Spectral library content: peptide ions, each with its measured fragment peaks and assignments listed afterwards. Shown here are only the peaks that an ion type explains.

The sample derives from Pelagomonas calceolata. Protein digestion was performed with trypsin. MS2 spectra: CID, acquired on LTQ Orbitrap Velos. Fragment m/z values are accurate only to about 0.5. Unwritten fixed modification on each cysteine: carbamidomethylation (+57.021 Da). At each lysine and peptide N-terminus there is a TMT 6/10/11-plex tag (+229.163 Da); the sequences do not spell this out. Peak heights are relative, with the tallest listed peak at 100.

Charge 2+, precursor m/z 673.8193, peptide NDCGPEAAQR
  459.20 : 100 = b_2
  888.39 : 73 = y_8
  445.17 : 44 = y_4
  902.41 : 41 = b_6
  889.41 : 36 = y_8 M+1
  619.30 : 34 = b_3
  973.42 : 26 = b_7
  344.17 : 23 = b_1
  903.48 : 19 = b_6 M+1
  728.34 : 18 = y_7
  676.30 : 17 = b_4
  1044.49 : 15 = b_8
  1172.52 : 14 = b_9
  871.38 : 13 = y_8-NH3
  460.15 : 13 = b_2 M+1
  1003.40 : 11 = y_9
  620.19 : 11 = b_3 M+1
  874.42 : 10 = a_6
  974.38 : 7 = b_7 M+1
  1045.54 : 7 = b_8 M+1
  729.46 : 6 = y_7 M+1
  872.37 : 6 = y_8-NH3 M+1
  1004.53 : 6 = y_9 M+1
  870.33 : 6 = y_8-H2O
Estimated confidence: almost certain, 99%

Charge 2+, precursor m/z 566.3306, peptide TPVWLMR
  801.53 : 100 = y_6
  713.50 : 56 = b_4
  802.49 : 41 = y_6 M+1
  331.23 : 41 = b_1
  826.55 : 41 = b_5
  527.34 : 29 = b_3
  957.62 : 24 = b_6
  303.22 : 22 = a_1 or y_4++
  714.47 : 19 = b_4 M+1
  175.10 : 18 = y_1
  827.57 : 16 = b_5 M+1
  605.39 : 14 = y_4
  958.68 : 10 = b_6 M+1
  528.37 : 9 = b_3 M+1
  588.28 : 8 = y_4-NH3
  704.44 : 8 = y_5
  499.35 : 7 = a_3
  419.32 : 4 = y_3
  509.31 : 3 = b_3-H2O
Estimated confidence: almost certain, 98%

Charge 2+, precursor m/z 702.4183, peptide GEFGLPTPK
  473.33 : 100 = y_2
  671.46 : 91 = y_4
  733.46 : 79 = b_5
  620.38 : 61 = b_4
  705.45 : 32 = a_5
  672.45 : 30 = y_4 M+1
  416.24 : 28 = b_2
  931.57 : 26 = b_7
  734.44 : 26 = b_5 M+1
  474.30 : 20 = y_2 M+1
  563.33 : 18 = b_3
  376.25 : 17 = y_1
  621.34 : 16 = b_4 M+1
  841.58 : 14 = y_6
  932.55 : 12 = b_7 M+1
  653.36 : 11 = y_4-H2O
  988.66 : 9 = y_7
  564.39 : 9 = b_3 M+1
  388.22 : 8 = a_2
  535.34 : 8 = a_3
  784.58 : 7 = y_5
  830.60 : 6 = b_6
  989.81 : 6 = y_7 M+1
  574.45 : 5 = y_3
  592.38 : 5 = a_4
  913.54 : 5 = b_7-H2O
  842.55 : 5 = y_6 M+1
  1028.72 : 4 = b_8
  785.63 : 4 = y_5 M+1
  417.21 : 4 = b_2 M+1
  602.36 : 3 = b_4-H2O
  377.38 : 3 = y_1 M+1
Estimated confidence: almost certain, 99%

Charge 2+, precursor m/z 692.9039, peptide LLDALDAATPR
  515.34 : 100 = y_5
  870.63 : 97 = b_6
  571.41 : 85 = b_3
  814.51 : 54 = y_8
  871.65 : 38 = b_6 M+1
  572.39 : 25 = b_3 M+1
  929.55 : 23 = y_9
  642.59 : 22 = b_4
  815.50 : 21 = y_8 M+1
  343.23 : 21 = b_1
  516.33 : 20 = y_5 M+1
  456.37 : 17 = b_2
  1042.63 : 16 = y_10
  630.43 : 11 = y_6
  930.52 : 11 = y_9 M+1
  743.45 : 9 = y_7
  497.38 : 9 = y_5-H2O
  941.57 : 9 = b_7
  1113.73 : 8 = b_9
  1043.61 : 8 = y_10 M+1
  755.53 : 7 = b_5
  643.50 : 7 = b_4 M+1
  1012.63 : 7 = b_8
  1114.72 : 6 = b_9 M+1
  631.41 : 5 = y_6 M+1
  796.47 : 5 = y_8-H2O
  1210.79 : 5 = b_10
  756.53 : 5 = b_5 M+1
  1013.79 : 4 = b_8 M+1
Estimated confidence: almost certain, 99%